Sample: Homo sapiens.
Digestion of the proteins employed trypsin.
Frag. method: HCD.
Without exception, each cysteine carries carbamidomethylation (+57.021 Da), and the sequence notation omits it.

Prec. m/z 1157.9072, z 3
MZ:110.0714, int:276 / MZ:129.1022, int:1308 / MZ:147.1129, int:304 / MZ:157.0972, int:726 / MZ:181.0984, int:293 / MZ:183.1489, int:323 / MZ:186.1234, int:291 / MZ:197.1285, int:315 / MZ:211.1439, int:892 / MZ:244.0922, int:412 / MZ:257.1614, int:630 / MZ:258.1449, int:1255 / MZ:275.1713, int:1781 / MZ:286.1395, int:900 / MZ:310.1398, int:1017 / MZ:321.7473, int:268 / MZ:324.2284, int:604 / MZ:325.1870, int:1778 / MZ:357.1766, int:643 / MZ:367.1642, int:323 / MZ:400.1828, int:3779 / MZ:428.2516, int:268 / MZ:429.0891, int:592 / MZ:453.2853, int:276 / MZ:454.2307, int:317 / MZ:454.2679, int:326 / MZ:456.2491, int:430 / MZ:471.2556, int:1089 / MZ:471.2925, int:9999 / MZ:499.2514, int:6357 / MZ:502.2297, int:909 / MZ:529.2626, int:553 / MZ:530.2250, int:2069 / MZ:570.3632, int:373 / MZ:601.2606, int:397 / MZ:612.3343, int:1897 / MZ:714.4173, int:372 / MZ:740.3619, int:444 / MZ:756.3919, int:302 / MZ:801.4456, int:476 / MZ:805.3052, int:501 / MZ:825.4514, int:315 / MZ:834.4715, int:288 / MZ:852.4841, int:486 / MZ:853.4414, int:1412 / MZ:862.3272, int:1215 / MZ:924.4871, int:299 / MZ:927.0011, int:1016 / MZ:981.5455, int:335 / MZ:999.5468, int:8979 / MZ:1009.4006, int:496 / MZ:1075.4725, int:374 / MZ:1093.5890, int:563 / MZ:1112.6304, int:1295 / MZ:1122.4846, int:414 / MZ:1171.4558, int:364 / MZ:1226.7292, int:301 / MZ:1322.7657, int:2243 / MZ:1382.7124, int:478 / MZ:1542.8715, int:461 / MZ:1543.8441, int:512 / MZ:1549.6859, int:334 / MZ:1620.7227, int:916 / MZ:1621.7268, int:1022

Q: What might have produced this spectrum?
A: (+43.01)-LENVLFGPHDCSHAPPDGYPIIPTSGSVPVQK 0.99

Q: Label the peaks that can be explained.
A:
y1: 147.1129
y2: 275.1713
y4: 471.2925
y5: 570.3632
y7: 714.4173
y8: 801.4456
y10: 999.5468
y11: 1112.6304
y13: 1322.7657
b1: 157.0972
b2: 286.1395
b3: 400.1828
b4: 499.2514
b5: 612.3343
b13: 1549.6859
b14: 1620.7227
b19^2: 1075.4725
y2-H2O: 257.1614
y4-H2O: 453.2853
y4-NH3: 454.2679
y10-H2O: 981.5455
a1: 129.1022
a2: 258.1449
a4: 471.2556
internal PI-CO: 183.1489
internal VP: 197.1285
internal PI: 211.1439
internal EN: 244.0922
internal PPD: 310.1398
internal PII: 324.2284
internal PVQ: 325.1870
internal PPDG: 367.1642
internal PTSGSV: 529.2626
internal PPDGY: 530.2250
imm. H: 110.0714
b14 13C: 1621.7268